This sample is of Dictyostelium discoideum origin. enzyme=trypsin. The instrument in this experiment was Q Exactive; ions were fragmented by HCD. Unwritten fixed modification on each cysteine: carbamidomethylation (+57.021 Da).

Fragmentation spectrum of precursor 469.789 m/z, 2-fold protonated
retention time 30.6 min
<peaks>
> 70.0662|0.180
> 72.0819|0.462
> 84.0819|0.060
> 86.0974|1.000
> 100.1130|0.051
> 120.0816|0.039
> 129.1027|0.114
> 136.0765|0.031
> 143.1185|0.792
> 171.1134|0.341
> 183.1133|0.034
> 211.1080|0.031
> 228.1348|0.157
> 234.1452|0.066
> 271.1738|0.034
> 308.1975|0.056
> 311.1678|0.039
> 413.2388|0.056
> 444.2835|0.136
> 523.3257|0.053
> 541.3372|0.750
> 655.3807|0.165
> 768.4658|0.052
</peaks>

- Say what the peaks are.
  70.0662	immonium P
72.0819	immonium V
84.0819	immonium K-NH3
86.0974	immonium L/I
129.1027	y1-H2O+
143.1185	a2+
171.1134	b2+
228.1348	int. IN
234.1452	y2+
271.1738	y5++
308.1975	int. PPL
444.2835	y4+
523.3257	y5-H2O+
541.3372	y5+
655.3807	y6+
768.4658	y7+

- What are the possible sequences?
  - AVINPPLSK (prob. 0.99)

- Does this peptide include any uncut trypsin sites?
  Count: 0.

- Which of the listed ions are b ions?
  b2.